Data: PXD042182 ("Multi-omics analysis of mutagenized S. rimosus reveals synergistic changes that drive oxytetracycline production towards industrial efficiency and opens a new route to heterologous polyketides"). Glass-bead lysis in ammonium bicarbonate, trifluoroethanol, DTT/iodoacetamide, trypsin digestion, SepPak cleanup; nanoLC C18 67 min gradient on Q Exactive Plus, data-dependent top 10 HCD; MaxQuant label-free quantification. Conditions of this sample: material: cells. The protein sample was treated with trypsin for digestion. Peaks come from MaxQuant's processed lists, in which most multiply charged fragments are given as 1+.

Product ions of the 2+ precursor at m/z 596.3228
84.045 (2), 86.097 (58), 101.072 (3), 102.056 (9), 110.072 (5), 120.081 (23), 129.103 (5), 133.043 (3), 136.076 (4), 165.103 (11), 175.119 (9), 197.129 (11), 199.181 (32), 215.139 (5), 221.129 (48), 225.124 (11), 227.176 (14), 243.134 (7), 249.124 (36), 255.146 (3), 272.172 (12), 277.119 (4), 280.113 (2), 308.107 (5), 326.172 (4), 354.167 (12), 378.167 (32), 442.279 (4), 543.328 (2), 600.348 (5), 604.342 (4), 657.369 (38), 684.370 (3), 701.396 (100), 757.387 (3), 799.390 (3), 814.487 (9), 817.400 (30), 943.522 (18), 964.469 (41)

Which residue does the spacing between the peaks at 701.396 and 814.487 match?
They sit 113.091 apart, and that matches leucine or isoleucine (L/I) (residue mass 113.084).

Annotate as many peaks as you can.
m/z 175.119: y1+
m/z 604.342: y6+
m/z 701.396: y7+
m/z 814.487: y8+
m/z 943.522: y9+
m/z 249.124: b2+
m/z 378.167: b3+
m/z 684.370: y7-NH3+
m/z 221.129: a2+
m/z 215.139: int EI-CO
m/z 225.124: int EI-H2O
m/z 243.134: int EI
m/z 277.119: int FE
m/z 84.045: imm E-H2O
m/z 86.097: imm L/I
m/z 102.056: imm E
m/z 120.081: imm F

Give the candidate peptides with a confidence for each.
  TFEIPATGTVR (prob. 95%)
Looks chimeric with: LIFC[+57.0215]GGTAVPR, 2+, precursor 595.82. Ions: b2+ 227.176, y2+ 272.172, y4+ 442.279, y5+ 543.328, y6+ 600.348, y7+ 657.369, y8+ 817.400, y9+ 964.469